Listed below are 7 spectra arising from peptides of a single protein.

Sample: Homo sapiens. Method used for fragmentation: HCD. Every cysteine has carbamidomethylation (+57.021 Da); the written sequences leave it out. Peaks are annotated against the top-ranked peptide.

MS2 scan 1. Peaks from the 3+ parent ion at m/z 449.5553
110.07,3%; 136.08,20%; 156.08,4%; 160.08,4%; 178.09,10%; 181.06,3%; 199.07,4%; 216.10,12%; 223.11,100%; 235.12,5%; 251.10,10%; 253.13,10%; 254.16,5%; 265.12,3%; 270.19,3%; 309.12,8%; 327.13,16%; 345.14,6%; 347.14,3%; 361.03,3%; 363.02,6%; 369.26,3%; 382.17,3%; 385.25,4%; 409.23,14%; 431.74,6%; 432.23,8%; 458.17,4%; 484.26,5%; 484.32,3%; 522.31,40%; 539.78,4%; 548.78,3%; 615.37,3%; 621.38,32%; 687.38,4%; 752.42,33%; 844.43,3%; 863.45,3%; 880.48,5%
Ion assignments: y1 156.08; y2 253.13; y3 409.23; y4 522.31; y5 621.38; y6 752.42; y7 880.48; y8++ 484.26; y9++ 548.78; b2 251.10; y2-H2O 235.12; y7-NH3 863.45; y7-NH3++ 432.23; y9-H2O++ 539.78; a2 223.11; internal SQ 216.10; internal RP 254.16; internal IR 270.19; internal ESQ-H2O 327.13; internal ESQ 345.14; internal SQM 347.14; internal VIR 369.26; imm(H) 110.07; imm(Y) 136.08
Hits:
1) SYESQMVIRPH, 0.99

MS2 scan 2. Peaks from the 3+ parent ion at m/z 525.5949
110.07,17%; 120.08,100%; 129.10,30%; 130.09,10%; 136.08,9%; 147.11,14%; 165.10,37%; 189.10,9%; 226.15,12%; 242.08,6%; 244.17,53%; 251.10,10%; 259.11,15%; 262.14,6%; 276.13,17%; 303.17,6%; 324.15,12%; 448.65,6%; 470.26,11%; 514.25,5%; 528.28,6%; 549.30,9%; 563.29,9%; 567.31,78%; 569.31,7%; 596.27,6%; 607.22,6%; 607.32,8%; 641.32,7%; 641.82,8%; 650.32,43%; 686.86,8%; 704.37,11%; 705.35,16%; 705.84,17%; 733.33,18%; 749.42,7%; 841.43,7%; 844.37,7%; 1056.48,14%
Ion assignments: y1 147.11; y2 244.17; y4 470.26; y5 567.31; y6 704.37; y7 841.43; y10++ 563.29; y12++ 650.32; b2 276.13; y1-H2O 129.10; y1-NH3 130.09; y2-H2O 226.15; y5-H2O 549.30; y12-H2O++ 641.32; y13-H2O++ 705.35; b2-NH3 259.11; internal PPE 324.15; imm(H) 110.07; imm(F) 120.08; y12-H2O++ M+1 641.82
Hits:
1) FQSSGVQHHPPEPK, 0.99

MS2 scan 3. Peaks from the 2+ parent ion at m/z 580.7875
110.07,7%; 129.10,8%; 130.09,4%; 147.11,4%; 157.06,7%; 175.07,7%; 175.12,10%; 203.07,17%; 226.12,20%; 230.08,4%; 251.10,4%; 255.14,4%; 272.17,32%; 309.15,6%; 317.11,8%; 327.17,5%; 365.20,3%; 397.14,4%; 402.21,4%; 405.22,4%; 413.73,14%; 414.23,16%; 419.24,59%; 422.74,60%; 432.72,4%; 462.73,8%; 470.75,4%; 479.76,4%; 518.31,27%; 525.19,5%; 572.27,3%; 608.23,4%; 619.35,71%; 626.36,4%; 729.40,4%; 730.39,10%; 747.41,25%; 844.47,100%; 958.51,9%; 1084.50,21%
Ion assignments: y1 175.12; y2 272.17; y3 419.24; y4 518.31; y5 619.35; y6 747.41; y7 844.47; y7++ 422.74; y8 958.51; y8++ 479.76; b2 203.07; b3 317.11; y2-NH3 255.14; y3-NH3 402.21; y6-H2O 729.40; y6-NH3 730.39; y6-H2O++ 365.20; y7-H2O++ 413.73; y7-NH3++ 414.23; y8-H2O++ 470.75; b4-NH3 397.14; b5-NH3 525.19; a2 175.07; p-NH3++ 572.27; internal PQ 226.12; internal DN 230.08; internal PQT-H2O 309.15; internal PQT 327.17
Hits:
1) SDNPQTVFPR, 0.99

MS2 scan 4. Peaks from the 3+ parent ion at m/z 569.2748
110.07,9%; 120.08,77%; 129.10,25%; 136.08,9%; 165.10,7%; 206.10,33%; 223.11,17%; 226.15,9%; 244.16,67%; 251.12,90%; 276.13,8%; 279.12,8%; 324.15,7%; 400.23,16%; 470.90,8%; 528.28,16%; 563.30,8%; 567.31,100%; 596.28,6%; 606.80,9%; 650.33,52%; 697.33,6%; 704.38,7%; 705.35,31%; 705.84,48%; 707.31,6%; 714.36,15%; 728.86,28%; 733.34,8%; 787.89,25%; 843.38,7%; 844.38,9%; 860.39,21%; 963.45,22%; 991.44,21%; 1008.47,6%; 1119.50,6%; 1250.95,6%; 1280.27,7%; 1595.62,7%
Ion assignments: y2 244.16; y5 567.31; y6 704.38; y10++ 563.30; y11++ 606.80; y12++ 650.33; y13++ 714.36; y14++ 787.89; b2 279.12; y1-H2O 129.10; y2-H2O 226.15; y13-H2O++ 705.35; y13-NH3++ 705.84; a2 251.12; internal FQ 276.13; internal PPE 324.15; imm(H) 110.07; imm(F) 120.08
Hits:
1) MFQSSGVQHHPPEPK, 0.99

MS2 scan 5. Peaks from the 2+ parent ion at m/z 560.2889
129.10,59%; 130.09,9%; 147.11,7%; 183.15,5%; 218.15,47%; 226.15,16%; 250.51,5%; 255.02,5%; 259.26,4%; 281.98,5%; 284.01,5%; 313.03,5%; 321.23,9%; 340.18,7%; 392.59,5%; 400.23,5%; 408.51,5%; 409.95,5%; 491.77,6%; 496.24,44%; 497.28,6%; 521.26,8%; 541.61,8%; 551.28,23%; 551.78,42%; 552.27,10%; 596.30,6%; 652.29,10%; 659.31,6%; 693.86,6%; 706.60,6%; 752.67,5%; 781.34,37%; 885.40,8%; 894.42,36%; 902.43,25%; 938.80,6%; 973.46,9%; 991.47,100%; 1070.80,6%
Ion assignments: y1 147.11; y2 218.15; y5 521.26; y6 652.29; y7 781.34; y8 894.42; y9 991.47; y9++ 496.24; b2 226.15; b8 902.43; b9 973.46; y1-H2O 129.10; y1-NH3 130.09; b3-H2O 321.23; b8-NH3 885.40; p-H2O++ 551.28; p-NH3++ 551.78; internal PLE 340.18
Hits:
1) KPLEMSSEAK, 0.99

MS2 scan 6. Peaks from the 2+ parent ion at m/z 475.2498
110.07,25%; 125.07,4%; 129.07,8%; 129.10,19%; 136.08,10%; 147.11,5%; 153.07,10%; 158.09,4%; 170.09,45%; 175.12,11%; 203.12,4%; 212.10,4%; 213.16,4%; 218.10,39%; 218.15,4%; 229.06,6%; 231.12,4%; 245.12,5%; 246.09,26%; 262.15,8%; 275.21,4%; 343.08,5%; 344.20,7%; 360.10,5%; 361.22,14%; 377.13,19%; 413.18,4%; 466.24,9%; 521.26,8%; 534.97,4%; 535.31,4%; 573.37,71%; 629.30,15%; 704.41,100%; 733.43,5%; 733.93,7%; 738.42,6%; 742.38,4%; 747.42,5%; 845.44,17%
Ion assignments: y1 175.12; y2 262.15; y3 361.22; y5 573.37; y6 704.41; b2 246.09; b3 377.13; y1-NH3 158.09; y2-NH3 245.12; y3-NH3 344.20; b2-NH3 229.06; b3-NH3 360.10; a2 218.10; internal MV-CO 203.12; internal VL 213.16; internal MV 231.12
Hits:
1) NMMVLVSR, 0.99

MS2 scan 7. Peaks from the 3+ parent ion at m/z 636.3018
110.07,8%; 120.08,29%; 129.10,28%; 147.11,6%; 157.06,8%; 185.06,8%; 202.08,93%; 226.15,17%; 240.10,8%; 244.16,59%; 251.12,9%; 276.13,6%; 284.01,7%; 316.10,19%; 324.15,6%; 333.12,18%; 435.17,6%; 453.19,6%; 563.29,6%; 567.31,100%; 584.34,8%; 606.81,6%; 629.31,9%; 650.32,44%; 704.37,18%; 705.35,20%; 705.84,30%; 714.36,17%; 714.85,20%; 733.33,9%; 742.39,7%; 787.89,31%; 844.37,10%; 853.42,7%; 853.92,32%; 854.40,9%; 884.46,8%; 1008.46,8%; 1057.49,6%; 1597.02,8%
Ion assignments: y1 147.11; y2 244.16; y5 567.31; y6 704.37; y10++ 563.29; y11++ 606.81; y12++ 650.32; y13++ 714.36; y14++ 787.89; b2 202.08; b3 333.12; y1-H2O 129.10; y2-H2O 226.15; y13-H2O++ 705.35; y13-NH3++ 705.84; b2-NH3 185.06; b3-NH3 316.10; internal FQ 276.13; internal PPE 324.15; imm(H) 110.07; imm(F) 120.08; y13++ M+1 714.85
Hits:
1) SNMFQSSGVQHHPPEPK, 0.99

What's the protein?
StAR-related lipid transfer protein 7, mitochondrial (STARD7, Q9NQZ5).

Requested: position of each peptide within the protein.
SNMFQSSGVQHHPPEPK (109-125), MFQSSGVQHHPPEPK (111-125), FQSSGVQHHPPEPK (112-125), NMMVLVSR (241-248), SYESQMVIRPH (266-276), SDNPQTVFPR (291-300), KPLEMSSEAK (339-348).

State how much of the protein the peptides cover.
15% of the protein: 56 of 370 residues.